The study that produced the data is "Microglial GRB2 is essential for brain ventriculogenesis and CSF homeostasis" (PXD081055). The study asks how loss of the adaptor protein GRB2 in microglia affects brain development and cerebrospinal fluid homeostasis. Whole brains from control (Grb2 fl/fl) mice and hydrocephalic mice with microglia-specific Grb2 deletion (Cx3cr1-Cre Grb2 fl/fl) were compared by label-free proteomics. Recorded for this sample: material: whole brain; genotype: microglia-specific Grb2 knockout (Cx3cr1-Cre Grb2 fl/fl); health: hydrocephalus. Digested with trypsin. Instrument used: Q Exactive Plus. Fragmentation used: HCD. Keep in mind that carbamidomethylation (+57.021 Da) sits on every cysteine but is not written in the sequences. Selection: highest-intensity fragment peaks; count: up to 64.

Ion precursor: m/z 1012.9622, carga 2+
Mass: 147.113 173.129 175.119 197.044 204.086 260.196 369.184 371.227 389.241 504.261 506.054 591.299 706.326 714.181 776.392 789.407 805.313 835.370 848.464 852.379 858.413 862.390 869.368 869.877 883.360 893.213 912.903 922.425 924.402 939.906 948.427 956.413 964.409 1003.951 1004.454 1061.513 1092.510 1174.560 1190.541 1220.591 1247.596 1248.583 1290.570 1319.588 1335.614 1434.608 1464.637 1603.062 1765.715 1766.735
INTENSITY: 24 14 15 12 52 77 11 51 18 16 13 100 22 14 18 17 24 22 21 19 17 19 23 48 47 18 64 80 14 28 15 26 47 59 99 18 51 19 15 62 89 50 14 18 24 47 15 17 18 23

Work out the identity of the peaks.
y1 = 147.113; y2 = 260.196; y3 = 389.241; y4 = 504.261; y5 = 591.299; y6 = 706.326; y7 = 835.370; y8 = 964.409; y9 = 1092.510; y10 = 1220.591; y11 = 1335.614; y16(2+) = 912.903; y17(2+) = 956.413; b8 = 805.313; b10 = 1061.513; b11 = 1190.541; b12 = 1319.588; b13 = 1434.608; b16 = 1765.715; b16(2+) = 883.360; b17(2+) = 939.906; y3-18 = 371.227; a2 = 173.129; p-18(2+) = 1003.951; p-17(2+) = 1004.454

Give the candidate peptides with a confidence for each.
1) LSSGSEEDKKEEDSDEIK	99%